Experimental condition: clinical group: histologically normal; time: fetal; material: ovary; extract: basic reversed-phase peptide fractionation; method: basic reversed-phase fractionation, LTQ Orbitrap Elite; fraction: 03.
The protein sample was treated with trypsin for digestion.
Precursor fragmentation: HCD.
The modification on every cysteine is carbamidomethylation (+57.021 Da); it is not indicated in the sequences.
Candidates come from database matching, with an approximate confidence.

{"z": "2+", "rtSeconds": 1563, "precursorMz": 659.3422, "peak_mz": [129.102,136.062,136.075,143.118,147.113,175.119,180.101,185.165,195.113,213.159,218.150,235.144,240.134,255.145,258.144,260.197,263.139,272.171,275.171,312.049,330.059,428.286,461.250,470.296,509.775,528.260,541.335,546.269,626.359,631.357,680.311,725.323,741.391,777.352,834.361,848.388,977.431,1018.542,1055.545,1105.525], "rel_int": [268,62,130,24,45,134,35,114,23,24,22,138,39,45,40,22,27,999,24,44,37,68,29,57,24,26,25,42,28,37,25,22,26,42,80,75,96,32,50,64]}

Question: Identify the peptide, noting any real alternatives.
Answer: LVKEAFQDDPR
Reliability: 99%
Close rivals: none in contention

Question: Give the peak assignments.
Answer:
y1: 175.12
a2: 185.17
b2: 213.16
internal KE-H2O: 240.13
y2-NH3: 255.15
internal KE: 258.14
y2: 272.17
b4: 470.30
b5: 541.34
y6: 777.35
y7: 848.39
y8: 977.43
y9: 1105.53